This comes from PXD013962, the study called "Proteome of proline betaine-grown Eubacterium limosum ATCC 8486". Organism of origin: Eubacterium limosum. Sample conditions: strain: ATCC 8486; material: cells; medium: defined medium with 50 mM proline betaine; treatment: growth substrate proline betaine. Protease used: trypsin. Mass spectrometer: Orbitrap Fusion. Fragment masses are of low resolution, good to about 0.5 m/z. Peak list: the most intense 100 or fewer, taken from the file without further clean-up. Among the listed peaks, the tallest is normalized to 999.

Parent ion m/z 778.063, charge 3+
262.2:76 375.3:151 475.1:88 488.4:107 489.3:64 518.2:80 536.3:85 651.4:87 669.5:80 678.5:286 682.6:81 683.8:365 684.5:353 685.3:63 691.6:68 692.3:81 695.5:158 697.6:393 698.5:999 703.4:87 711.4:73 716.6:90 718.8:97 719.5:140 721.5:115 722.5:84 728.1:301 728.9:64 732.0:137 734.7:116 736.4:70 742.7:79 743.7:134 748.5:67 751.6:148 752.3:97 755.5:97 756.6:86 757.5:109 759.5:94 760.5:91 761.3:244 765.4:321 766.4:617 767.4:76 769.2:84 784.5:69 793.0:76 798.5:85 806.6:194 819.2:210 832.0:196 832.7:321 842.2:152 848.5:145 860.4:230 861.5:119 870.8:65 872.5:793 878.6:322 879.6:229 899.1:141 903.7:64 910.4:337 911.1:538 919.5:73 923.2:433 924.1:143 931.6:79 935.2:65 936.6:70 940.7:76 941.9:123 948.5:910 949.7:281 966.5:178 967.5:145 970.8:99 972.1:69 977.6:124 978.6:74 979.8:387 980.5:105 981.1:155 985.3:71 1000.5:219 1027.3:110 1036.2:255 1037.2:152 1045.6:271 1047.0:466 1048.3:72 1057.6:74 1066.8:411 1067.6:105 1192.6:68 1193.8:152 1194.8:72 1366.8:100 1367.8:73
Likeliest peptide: TVYATGQGSTPEYVLNYLLDK (confidence 99%)
Mods: none; Chemical formula: C106H162N24O35; Calculated monoisotopic mass: 2331.1634 Da; Bond coverage: 15 of 20; Neutral mass: 2331.167 Da; Order not shown by the fragments: T1-V2, A4-T5, G8-S9, P11-E12, D20-K21
Marked peaks:
mz,ion
262.2,y2
375.3,y3
488.4,y4
651.4,y5
765.4,y6
878.6,y7
977.6,y8
1366.8,y11
683.8,y11^2
734.7,y12^2
806.6,y14^2
870.8,y15^2
899.1,y16^2
985.3,y18^2
1066.8,y19^2
536.3,b5
721.5,b7
966.5,b10
1192.6,b12
678.5,b13^2
728.1,b14^2
784.5,b15^2
923.2,b17^2
979.8,b18^2
1036.2,b19^2
748.5,y6-NH3
940.7,y17-H2O^2
1057.6,y19-H2O^2
518.2,b5-H2O
703.4,b7-H2O
761.3,b8-NH3
848.5,b9-NH3
669.5,b13-H2O^2
832.7,b16-H2O^2
879.6,y7 M+1
978.6,y8 M+1
1367.8,y11 M+1